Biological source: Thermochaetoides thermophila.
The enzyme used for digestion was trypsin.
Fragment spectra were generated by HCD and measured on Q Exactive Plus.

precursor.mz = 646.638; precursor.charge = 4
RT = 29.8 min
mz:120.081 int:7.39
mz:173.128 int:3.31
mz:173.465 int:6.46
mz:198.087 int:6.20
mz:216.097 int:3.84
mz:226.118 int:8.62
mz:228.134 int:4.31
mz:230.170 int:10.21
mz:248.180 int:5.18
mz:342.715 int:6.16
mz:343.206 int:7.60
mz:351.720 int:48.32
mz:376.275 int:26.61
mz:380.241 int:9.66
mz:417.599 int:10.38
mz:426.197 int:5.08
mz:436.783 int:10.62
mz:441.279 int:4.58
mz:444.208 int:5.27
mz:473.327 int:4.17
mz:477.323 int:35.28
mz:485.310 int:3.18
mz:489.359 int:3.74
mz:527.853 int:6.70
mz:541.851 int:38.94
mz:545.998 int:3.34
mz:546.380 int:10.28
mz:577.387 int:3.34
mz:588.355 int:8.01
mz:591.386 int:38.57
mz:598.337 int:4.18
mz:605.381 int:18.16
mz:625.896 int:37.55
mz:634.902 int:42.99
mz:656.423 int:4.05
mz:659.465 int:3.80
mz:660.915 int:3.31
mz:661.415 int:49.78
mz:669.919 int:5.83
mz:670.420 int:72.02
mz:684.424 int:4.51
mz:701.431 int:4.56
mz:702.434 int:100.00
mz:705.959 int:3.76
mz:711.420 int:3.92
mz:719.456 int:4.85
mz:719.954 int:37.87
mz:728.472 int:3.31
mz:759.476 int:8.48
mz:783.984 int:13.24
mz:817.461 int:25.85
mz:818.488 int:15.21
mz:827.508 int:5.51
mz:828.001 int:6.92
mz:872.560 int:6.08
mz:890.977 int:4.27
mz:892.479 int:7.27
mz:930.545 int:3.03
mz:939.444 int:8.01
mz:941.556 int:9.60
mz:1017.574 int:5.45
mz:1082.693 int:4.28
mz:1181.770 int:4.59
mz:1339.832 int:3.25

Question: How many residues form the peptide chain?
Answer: Length: 18 residues.

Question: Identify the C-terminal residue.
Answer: Lysine (K).

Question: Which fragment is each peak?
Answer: 376.28 y(1) +K[+229.1629] | 477.32 y(2) +T | 605.38 y(3) +Q | 702.43 y(4) +P | 351.72 y(4)(2+) | 817.46 y(5) +D | 930.55 y(6) +L | 1017.57 y(7) +S | 759.48 b(3) +[+229.1629]-K[+229.1629]GD | 380.24 b(3)(2+) | 872.56 b(4) +L | 436.78 b(4)(2+) | 485.31 b(5)(2+) +P | 1082.69 b(6) +I | 541.85 b(6)(2+) | 1181.77 b(7) +V | 591.39 b(7)(2+) | 634.90 b(8)(2+) +S | 1339.83 b(9) +A | 670.42 b(9)(2+) | 719.95 b(10)(2+) +V | 783.98 b(11)(2+) +Q | 941.56 b(14)(2+) +SLD | 588.36 y(3)-NH3 | 684.42 y(4)-H2O | 342.72 y(4)-H2O(2+) | 343.21 y(4)-NH3(2+) | 625.90 b(8)-H2O(2+) | 661.42 b(9)-H2O(2+) | 818.49 b(12)-H2O(2+) | 198.09 QS-H2O internal | 216.10 QS internal | 226.12 PQ internal | 228.13 VQ internal | 444.21 QSLD internal | 230.17 tag ion

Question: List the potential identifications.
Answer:
1. [+229.1629]-K[+229.1629]GDLPIVSAVQSLDPQTK[+229.1629] (99%)

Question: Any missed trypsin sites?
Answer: 1; cleavage was missed after K1.

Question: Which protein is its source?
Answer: Uncharacterized protein (CTHT_0029880, G0S8H3, Chaetomium thermophilum), residues 557 to 574.

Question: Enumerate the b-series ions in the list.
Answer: b3, b4, b5, b6, b7, b8, b9, b10, b11 and b14.